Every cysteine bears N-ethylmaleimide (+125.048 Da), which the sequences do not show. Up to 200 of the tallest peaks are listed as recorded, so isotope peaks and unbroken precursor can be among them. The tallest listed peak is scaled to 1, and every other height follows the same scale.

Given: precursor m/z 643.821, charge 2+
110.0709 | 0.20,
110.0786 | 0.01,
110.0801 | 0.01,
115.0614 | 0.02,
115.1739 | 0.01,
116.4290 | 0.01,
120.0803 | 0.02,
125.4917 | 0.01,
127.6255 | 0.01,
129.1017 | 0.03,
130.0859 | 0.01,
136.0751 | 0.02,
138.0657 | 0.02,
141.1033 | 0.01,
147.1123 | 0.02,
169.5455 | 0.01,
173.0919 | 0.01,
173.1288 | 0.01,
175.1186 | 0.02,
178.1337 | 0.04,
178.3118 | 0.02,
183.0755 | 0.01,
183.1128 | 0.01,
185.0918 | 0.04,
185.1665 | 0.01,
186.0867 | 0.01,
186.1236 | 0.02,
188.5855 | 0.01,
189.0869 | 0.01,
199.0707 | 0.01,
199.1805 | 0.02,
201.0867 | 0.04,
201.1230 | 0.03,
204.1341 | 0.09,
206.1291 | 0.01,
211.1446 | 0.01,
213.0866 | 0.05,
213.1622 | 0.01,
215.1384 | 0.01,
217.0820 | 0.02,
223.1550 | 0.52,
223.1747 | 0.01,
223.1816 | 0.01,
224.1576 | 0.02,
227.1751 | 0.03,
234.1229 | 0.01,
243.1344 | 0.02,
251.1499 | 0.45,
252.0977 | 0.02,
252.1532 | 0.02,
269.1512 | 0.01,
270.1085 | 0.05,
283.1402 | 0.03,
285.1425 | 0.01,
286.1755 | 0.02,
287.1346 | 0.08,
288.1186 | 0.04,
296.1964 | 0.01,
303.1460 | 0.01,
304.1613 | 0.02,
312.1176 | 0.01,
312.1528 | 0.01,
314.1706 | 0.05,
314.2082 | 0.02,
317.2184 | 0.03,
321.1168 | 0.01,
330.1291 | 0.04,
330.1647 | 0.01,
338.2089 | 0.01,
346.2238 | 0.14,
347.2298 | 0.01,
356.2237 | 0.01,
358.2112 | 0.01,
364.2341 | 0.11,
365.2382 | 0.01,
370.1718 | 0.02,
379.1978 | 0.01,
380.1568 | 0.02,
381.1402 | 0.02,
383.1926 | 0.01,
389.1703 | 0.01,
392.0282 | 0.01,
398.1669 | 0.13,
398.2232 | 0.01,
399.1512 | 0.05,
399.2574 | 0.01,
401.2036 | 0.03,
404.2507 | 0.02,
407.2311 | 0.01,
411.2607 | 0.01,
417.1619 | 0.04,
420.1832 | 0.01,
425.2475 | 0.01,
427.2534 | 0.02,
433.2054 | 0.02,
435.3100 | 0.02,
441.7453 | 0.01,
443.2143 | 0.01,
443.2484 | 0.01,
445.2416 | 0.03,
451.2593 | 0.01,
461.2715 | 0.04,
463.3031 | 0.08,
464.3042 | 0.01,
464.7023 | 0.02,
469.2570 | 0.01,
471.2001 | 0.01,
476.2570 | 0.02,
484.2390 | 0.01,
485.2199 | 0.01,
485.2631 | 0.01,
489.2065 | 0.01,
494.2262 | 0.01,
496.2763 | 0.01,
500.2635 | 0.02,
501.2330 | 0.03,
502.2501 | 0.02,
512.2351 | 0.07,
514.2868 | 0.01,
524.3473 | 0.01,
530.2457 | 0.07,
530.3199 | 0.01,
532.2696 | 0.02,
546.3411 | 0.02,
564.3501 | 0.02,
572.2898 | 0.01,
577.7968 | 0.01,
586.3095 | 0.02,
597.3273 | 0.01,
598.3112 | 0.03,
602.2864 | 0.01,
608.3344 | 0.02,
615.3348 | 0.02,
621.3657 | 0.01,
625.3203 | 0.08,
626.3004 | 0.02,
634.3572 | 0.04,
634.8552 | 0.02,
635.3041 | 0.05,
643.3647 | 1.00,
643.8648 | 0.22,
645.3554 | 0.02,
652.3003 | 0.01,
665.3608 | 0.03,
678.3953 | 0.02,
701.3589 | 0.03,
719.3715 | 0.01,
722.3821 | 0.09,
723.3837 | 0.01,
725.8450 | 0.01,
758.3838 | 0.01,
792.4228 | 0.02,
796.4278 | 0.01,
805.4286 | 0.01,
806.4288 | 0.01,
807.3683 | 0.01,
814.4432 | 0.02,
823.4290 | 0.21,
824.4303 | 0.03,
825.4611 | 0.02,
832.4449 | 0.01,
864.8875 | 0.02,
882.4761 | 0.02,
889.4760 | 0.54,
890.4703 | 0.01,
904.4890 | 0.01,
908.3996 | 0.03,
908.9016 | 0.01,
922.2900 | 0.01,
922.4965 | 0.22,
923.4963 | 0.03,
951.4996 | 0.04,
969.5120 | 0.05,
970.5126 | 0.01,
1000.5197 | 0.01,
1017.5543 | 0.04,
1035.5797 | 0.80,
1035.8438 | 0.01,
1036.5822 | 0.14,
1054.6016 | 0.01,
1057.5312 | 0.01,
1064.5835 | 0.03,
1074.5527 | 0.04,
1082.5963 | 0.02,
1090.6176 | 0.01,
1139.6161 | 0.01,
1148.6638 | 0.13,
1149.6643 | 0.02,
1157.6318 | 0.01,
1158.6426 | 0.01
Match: DPGQPFLVEER
Posterior probability: 99%
Elemental formula: C57H87N15O19 | Monoisotopic mass: 1285.6303 Da | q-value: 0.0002 | Precursor neutral mass: 1285.627 Da
Ion assignments: y7+ at 889.48, b4+ at 398.17, y2-NH3+ at 287.13, b2+ at 213.09, b3+ at 270.11, prec-NH3++ at 635.30, a2+ at 185.09, y9+ at 1074.55, y7++ at 445.24, internal PGQ at 283.14, y10++ at 586.31, y2+ at 304.16, y6+ at 792.42, y3+ at 433.21, a4+ at 370.17, imm(F) at 120.08, b4-NH3+ at 381.14, y4+ at 532.27, b3-H2O+ at 252.10, b4-H2O+ at 380.16, y1+ at 175.12, y8-H2O++ at 500.26, y10-NH3++ at 577.80, y9-NH3+ at 1057.53, internal PFL at 358.21
Looks chimeric with: HILVTGGFGSIGK, 2+, precursor 643.37. Ions: y1+ at 147.11, y2+ at 204.13, b2+ at 251.15, y3+ at 317.22, b3+ at 364.23, y4+ at 404.25, y5+ at 461.27, b4+ at 463.30, b5+ at 564.35, y7+ at 665.36, b7+ at 678.40, y8+ at 722.38, y9+ at 823.43, b8+ at 825.46, b9+ at 882.48, y10+ at 922.50, b10+ at 969.51, y11+ at 1035.58, b11+ at 1082.60, b12+ at 1139.62, y12+ at 1148.66

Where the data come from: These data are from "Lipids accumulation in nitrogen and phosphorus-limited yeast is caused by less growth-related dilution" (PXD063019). Species in the dataset: Yarrowia lipolytica and Rhodotorula toruloides. The protease used was trypsin. Fragmentation = HCD.